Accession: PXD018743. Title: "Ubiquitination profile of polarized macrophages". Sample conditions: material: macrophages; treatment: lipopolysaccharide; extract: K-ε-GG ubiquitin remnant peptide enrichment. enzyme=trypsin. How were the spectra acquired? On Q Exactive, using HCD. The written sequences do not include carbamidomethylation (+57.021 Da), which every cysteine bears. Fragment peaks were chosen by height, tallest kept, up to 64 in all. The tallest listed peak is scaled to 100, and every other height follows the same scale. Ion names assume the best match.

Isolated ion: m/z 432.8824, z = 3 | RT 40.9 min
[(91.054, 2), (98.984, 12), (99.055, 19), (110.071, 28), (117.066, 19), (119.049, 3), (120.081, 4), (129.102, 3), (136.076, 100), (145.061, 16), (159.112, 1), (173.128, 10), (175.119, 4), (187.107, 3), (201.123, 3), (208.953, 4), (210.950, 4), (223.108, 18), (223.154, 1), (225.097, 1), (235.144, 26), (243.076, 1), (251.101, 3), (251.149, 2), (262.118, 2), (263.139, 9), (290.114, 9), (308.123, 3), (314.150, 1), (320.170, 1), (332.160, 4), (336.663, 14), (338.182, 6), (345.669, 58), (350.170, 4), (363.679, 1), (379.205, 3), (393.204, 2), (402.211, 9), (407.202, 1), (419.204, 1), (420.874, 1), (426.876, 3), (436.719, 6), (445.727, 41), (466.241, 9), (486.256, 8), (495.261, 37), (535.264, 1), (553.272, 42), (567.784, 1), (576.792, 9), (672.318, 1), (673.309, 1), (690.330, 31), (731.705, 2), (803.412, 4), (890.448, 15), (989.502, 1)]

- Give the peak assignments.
  175.119: y1+
379.205: y3+
466.241: y4+
553.272: y5+
690.330: y6+
345.669: y6++
803.412: y7+
402.211: y7++
890.448: y8+
445.727: y8++
495.261: y9++
576.792: y10++
145.061: b2+
308.123: b3+
535.264: y5-H2O+
672.318: y6-H2O+
673.309: y6-NH3+
336.663: y6-H2O++
393.204: y7-H2O++
436.719: y8-H2O++
486.256: y9-H2O++
567.784: y10-H2O++
290.114: b3-H2O+
363.679: b7-H2O++
117.066: a2+
426.876: p-H2O+++
159.112: int. VS-CO
173.128: int. SI-CO
187.107: int. VS
201.123: int. SI
223.108: int. SY-CO
223.154: int. IH-CO
225.097: int. HS
235.144: int. YV-CO
251.101: int. SY
251.149: int. IH
263.139: int. YV
320.170: int. SIH-H2O
332.160: int. SYV-H2O
338.182: int. SIH
350.170: int. SYV
110.071: imm H
120.081: imm F
136.076: imm Y

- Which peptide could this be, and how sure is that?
  GSYVSIHSSGFR
Conf.: 0.99

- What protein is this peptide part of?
  ATP-dependent RNA helicase DDX39A (Ddx39a, Q8VDW0), residues 36 to 47 (other genes whose proteins hold it: 1).

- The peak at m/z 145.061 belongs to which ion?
  m/z 145.061 corresponds to b2+, i.e. the first 2 residues (GS), charge 1+.